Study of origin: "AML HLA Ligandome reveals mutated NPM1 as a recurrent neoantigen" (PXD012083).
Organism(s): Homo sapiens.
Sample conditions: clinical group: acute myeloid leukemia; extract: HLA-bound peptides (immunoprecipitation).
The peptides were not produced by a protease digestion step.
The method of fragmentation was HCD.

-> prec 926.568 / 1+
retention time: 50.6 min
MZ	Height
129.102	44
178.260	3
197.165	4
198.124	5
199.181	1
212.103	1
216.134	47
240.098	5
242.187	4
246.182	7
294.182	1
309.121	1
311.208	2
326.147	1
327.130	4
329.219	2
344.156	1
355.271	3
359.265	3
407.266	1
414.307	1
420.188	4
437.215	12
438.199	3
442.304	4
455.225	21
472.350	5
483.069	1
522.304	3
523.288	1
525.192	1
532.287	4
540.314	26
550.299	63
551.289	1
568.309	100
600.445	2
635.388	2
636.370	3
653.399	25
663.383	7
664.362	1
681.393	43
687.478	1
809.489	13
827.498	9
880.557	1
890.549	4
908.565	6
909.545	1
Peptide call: (pyro)-QQSKILKV - 99%
Chemical formula: C42H75N11O12 | Cleavages seen: 6 of 7 | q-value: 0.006
Marked peaks:
198.124	int SK-H2O
212.103	a2+
216.134	int SK
240.098	b2+
242.187	int KI
246.182	y2+
311.208	int SKI-H2O
327.130	b3+
329.219	int SKI
355.271	int KIL
359.265	y3+
437.215	b4-H2O+
438.199	b4-NH3+
442.304	int SKIL
455.225	b4+
472.350	y4+
540.314	a5+
550.299	b5-H2O+
568.309	b5+
600.445	y5+
653.399	a6+
663.383	b6-H2O+
664.362	b6-NH3+
681.393	b6+
687.478	y6+
809.489	b7+
908.565	precursor-H2O+
909.545	precursor-NH3+